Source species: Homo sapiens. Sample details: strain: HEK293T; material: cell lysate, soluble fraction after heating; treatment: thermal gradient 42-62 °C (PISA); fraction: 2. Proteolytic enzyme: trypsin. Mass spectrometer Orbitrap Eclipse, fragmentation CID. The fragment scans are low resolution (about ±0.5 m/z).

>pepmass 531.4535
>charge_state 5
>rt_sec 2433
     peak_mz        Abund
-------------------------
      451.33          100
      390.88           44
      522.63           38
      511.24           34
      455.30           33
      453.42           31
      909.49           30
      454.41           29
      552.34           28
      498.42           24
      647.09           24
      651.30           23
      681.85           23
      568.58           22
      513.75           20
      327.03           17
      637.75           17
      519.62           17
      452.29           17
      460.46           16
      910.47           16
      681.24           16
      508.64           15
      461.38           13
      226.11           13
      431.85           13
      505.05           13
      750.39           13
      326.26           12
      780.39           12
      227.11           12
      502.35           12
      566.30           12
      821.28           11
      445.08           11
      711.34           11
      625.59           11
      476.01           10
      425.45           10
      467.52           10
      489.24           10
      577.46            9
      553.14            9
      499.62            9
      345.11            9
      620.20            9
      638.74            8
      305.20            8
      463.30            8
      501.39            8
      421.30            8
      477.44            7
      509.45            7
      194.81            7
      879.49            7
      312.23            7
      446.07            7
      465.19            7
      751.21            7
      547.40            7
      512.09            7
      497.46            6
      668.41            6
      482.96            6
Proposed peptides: {"[+304.2071]-SC[+57.0215]VEEPEPEPEAAEGDGDK[+304.2071]": "near certain, 99%"}
Mods: a TMTpro tag on the N-terminus, carbamidomethylation on C2 and a TMTpro tag on K19 | Molecular formula: C98[13C]14H175N23[15N]4O44S | Precursor mass error: -1.8 ppm | Intensity explained: 37% | Backbone bonds with an ion: 10 of 18 | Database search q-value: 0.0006 | Protein match: Hepatoma-derived growth factor (HDGF, P51858) | Observed mass: 2652.231 Da
Explained peaks: 312.23 -> y3++, 390.88 -> b4++, 451.33 -> y1, 452.29 -> y1 M+1, 455.30 -> b5++, 498.42 -> y7++, 552.34 -> b2, 566.30 -> y2, 647.09 -> y10++, 651.30 -> b3, 711.34 -> y11++, 780.39 -> b4, 909.49 -> b5, 910.47 -> b5 M+1